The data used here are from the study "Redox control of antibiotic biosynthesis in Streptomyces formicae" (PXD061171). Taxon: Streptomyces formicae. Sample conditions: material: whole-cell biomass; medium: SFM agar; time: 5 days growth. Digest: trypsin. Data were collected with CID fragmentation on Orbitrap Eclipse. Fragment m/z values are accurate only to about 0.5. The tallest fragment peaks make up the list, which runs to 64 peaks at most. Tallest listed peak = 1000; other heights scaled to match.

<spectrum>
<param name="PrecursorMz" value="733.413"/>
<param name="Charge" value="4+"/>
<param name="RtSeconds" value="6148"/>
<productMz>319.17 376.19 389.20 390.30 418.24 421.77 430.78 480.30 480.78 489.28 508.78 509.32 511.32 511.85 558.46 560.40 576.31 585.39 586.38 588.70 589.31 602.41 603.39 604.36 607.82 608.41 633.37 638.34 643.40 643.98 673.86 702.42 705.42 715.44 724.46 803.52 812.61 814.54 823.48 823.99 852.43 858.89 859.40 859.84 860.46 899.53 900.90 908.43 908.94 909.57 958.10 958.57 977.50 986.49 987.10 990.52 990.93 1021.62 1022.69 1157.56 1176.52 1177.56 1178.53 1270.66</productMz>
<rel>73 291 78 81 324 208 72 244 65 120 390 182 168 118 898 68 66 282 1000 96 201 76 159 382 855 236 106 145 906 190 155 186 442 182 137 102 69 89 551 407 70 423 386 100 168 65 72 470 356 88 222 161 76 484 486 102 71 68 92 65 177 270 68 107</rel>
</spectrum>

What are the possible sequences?
#1 [TMTpro]-QVAVTGVGVVAPGAIGSDAFVELLGSGR (confidence 0.99)

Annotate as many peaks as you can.
b3-NH3	586.38
y17++	823.48
y21++	986.49
y19++	908.43
y18++	858.89
y4	376.19
b3-H2O or y6-NH3	585.39
y20++	958.10
b4	702.42
b3	603.39
y5	489.28
b5	803.52
y17-H2O++	814.54
y6	602.41
y3	319.17
b6++	430.78
y19-H2O++	899.53

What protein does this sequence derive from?
Polyketide beta-ketoacyl synthase (KY5_6669c, A0A291QJI6), residues 4 to 31.